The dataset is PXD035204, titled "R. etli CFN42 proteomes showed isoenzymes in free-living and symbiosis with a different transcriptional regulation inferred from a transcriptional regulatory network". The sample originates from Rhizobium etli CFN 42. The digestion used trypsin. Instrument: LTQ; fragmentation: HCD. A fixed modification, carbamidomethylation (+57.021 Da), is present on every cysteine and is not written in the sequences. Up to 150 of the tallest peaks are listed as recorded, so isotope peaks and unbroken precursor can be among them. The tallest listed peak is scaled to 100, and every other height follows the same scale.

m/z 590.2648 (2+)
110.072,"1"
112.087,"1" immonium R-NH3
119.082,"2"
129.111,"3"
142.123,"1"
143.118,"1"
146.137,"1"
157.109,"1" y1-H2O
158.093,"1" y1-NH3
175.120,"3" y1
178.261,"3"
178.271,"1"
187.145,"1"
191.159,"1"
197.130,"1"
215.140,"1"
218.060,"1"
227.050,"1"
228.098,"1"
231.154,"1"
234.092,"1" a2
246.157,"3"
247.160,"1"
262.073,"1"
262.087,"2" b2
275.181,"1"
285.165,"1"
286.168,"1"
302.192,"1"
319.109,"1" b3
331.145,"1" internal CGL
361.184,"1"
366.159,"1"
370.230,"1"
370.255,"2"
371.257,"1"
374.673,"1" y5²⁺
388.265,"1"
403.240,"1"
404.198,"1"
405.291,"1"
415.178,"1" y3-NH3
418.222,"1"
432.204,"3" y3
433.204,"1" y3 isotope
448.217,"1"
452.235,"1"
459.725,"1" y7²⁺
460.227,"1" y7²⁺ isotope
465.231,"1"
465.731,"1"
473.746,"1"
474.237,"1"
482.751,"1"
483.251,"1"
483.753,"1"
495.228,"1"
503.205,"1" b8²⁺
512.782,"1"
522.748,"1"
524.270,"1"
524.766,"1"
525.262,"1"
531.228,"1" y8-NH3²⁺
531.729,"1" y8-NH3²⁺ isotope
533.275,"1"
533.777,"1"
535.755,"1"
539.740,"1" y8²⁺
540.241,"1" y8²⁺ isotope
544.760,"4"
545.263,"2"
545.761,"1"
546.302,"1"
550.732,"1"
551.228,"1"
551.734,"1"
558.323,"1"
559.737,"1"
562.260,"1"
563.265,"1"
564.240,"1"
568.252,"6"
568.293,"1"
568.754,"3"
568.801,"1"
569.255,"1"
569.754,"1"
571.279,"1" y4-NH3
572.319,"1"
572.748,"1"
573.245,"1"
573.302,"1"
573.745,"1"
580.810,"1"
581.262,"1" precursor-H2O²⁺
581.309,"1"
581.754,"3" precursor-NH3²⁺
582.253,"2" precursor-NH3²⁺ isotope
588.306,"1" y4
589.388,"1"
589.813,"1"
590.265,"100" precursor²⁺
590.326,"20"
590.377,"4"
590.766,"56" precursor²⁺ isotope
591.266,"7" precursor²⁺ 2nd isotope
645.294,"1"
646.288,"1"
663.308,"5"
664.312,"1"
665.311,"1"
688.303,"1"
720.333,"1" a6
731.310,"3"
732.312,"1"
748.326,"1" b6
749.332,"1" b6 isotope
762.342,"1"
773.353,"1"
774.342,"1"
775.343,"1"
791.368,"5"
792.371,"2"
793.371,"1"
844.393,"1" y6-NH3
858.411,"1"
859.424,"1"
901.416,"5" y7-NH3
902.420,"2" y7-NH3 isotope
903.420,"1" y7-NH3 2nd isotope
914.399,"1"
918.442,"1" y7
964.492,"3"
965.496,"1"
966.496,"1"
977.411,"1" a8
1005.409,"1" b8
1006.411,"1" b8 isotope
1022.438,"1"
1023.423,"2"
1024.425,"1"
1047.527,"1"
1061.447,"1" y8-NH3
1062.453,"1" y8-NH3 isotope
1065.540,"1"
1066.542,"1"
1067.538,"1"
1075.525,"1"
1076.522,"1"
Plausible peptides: {"TCGLCRPCR": "confident, 99%"}
Modifications: only the fixed ones
Calculated monoisotopic mass: 1178.5107 Da
Mass error: +3.7 ppm
Cleavages seen: 7 of 8
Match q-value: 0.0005
Source protein: Probable alcohol dehydrogenase protein (RHE_CH02474, Q2K7D5)
Position in protein: 90-98
Neutral mass: 1178.515 Da